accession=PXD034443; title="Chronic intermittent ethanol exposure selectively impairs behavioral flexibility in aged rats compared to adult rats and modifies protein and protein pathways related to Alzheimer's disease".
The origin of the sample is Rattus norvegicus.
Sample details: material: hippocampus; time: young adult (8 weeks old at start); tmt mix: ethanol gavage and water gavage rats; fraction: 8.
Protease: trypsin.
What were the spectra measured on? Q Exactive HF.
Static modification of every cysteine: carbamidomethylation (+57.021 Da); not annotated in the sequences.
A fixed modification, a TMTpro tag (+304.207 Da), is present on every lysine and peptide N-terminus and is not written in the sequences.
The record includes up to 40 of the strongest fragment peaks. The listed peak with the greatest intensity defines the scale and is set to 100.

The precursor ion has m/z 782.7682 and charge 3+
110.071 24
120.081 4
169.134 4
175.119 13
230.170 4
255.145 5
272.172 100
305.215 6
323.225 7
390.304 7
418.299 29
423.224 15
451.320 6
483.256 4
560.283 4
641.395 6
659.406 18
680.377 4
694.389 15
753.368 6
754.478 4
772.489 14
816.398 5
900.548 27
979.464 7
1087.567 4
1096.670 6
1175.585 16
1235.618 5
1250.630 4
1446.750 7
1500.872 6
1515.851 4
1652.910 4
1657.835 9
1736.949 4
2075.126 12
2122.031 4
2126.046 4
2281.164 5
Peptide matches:
  LPGSIQPVYGAQHPPLDPR [secure]
Formula: C101[13C]7H169N27[15N]2O29
Precursor error: +0.5 ppm
Explained intensity: 76%
Bond coverage: 10 of 18
Taxon: Rattus norvegicus
Residues whose order the peaks leave open: P2-S4, P7-V8, G10-Q12, P14-D17
What each peak is: H immonium = 110.071, y1 = 175.119, y2-NH3 = 255.145, y2 = 272.172, cleaved tag = 305.215, a1 = 390.304, b1 = 418.299, int(PPLD) = 423.224, y4-NH3 = 483.256, b4-H2O = 641.395, b4 = 659.406, y6 = 694.389, b5-H2O = 754.478, b5 = 772.489, b6 = 900.548, y10 = 1087.567, b8 = 1096.670, y11 = 1250.630, y13 = 1446.750, b12 = 1515.851, b13 = 1652.910, b17 = 2075.126